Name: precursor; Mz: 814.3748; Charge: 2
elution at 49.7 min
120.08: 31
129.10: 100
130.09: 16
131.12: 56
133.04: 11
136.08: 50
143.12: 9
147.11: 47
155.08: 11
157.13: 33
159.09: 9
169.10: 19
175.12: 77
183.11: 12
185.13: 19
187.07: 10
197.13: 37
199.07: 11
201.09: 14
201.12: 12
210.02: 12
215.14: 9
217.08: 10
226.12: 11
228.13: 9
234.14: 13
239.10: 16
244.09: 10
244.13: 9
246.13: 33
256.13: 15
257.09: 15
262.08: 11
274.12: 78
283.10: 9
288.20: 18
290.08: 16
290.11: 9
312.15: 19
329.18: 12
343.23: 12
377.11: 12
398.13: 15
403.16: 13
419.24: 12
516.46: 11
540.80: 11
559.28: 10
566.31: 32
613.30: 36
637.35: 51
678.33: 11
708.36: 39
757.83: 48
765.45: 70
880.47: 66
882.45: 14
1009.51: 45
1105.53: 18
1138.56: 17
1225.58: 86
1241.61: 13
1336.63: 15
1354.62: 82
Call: LC[Carbamidomethyl]ESEEDKAFMLR
Probability correct: 99%
Mods: carbamidomethylation on C2; Mass error: -1.9 ppm; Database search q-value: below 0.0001; Measured neutral mass: 1626.735 Da; Stretches of unproven order: none
Marked peaks: immonium F 120.08, immonium C(cam) 133.04, y1 175.12, int(ES-H2O) 199.07, int(ES) 217.08, int(DK) 244.13, a2 246.13, int(C[Carbamidomethyl]E-CO) 262.08, b2 274.12, y2 288.20, int(C[Carbamidomethyl]E) 290.08, int(C[Carbamidomethyl]ES) 377.11, b3 403.16, y3 419.24, y4 566.31, y10++ 613.30, y5 637.35, y12++ 757.83, y6 765.45, y7 880.47, y8 1009.51, y9 1138.56, y10 1225.58, y11-H2O 1336.63, y11 1354.62

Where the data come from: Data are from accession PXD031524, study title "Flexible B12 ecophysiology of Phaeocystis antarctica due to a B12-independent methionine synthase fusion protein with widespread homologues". In terms of species, the sample is from Phaeocystis antarctica. Digestion: trypsin. Acquired on Q Exactive.